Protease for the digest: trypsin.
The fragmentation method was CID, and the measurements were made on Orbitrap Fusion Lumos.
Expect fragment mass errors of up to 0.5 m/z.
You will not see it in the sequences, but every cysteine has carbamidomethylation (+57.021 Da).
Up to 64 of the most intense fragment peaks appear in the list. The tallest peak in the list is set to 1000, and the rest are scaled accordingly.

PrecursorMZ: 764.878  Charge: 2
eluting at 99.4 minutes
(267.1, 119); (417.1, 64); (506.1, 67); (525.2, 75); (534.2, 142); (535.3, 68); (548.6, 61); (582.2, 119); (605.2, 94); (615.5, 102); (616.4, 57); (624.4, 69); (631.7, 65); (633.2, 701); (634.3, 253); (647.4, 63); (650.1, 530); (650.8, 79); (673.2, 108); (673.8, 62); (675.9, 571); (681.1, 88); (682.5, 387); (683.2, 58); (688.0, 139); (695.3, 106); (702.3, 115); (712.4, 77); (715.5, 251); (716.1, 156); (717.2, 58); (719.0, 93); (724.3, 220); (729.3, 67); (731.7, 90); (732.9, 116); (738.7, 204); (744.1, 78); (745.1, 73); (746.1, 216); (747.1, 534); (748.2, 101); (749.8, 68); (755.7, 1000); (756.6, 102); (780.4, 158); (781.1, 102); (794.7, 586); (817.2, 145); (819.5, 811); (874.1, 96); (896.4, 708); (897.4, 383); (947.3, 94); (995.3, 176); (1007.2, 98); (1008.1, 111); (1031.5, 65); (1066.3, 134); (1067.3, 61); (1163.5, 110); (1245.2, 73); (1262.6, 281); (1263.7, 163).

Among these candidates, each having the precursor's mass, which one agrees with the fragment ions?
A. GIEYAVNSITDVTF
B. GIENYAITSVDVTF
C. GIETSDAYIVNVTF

GIEYAVNSITDVTF, listed as A.

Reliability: very strong, 99%
Annotated peaks:
267.1 → y2+
506.1 → a5+
534.2 → b5+
535.3 → b5+ iso1
582.2 → y5+
605.2 → a6+
633.2 → b6+
634.3 → b6+ iso1
695.3 → y6+
729.3 → b7-H2O+
755.7 → precursor-H2O++
817.2 → b8-NH3+
896.4 → y8+
897.4 → y8+ iso1
947.3 → b9+
995.3 → y9+
1031.5 → b10-NH3+
1066.3 → y10+
1067.3 → y10+ iso1
1163.5 → b11+
1262.6 → b12+
1263.7 → b12+ iso1